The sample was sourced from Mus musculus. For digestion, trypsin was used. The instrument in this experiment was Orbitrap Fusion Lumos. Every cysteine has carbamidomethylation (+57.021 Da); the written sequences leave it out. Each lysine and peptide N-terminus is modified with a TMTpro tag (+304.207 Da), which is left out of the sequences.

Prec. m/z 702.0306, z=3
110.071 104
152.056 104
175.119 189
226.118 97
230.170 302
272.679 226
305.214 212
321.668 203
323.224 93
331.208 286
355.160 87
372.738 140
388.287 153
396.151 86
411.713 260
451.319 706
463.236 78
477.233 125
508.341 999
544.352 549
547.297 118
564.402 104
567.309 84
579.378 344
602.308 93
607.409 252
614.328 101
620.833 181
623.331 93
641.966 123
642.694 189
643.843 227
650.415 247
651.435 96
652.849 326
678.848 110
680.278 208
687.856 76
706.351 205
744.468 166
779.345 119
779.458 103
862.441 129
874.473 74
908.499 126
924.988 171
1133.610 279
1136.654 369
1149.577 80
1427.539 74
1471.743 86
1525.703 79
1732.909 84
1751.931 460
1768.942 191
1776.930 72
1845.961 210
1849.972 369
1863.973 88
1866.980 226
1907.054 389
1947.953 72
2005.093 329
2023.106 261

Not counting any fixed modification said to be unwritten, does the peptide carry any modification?
Yes, it has phosphorylation on T2.

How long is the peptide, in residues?
13 amino acid residues.

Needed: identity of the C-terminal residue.
Lysine, written K.

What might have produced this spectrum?
RT[Phospho]PTMPQEEAAGK, probability 0.99

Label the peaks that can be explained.
272.679 b2-98(2+), 305.214 whole tag, 321.668 b2(2+), 355.160 int(PQE), 411.713 b4-18(2+), 451.319 y1, 477.233 b5-18(2+), 508.341 y2, 544.352 b2-98, 567.309 y8(2+), 579.378 y3, 614.328 a2, 650.415 y4, 678.848 b9-98(2+), 779.458 y5, 908.499 y6, 1133.610 y8, 1525.703 b10